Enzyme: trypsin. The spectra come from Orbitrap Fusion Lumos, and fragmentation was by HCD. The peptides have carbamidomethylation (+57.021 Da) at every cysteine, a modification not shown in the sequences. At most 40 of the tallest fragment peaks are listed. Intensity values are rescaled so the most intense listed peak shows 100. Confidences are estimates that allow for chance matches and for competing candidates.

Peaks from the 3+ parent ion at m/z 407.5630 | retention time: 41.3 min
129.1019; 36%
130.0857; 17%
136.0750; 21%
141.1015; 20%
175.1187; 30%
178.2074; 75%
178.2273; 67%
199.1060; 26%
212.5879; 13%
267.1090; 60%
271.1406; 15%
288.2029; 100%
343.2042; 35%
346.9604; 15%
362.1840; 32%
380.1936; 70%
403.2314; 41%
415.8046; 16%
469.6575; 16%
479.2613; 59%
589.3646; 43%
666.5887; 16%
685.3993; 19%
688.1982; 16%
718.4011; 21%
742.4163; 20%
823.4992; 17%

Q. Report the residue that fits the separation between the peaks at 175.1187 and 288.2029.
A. Between the peaks lies a gap of 113.0842, matching leucine or isoleucine (L/I), for which the residue mass is 113.0841.

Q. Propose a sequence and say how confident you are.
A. HEIVPK(+114.04)DIR
Confidence in the match: high, 99%
Competing matches: none in contention

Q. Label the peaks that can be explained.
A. 175.12 (y1), 288.20 (y2), 403.23 (y3), 742.42 (y5), 267.11 (b2), 380.19 (b3), 479.26 (b4), 362.18 (b3-H2O)

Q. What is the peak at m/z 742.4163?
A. m/z 742.4163 is identified as y5, representing the last 5 residues (PKDIR), charge 1+.

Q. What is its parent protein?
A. Proteasome subunit alpha type-3 (PSMA3, P25788), residues 225 to 233.

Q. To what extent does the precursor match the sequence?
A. By calculation the m/z is 407.5630, which means an error of -0.1 ppm.

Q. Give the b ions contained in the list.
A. b2, b3 and b4.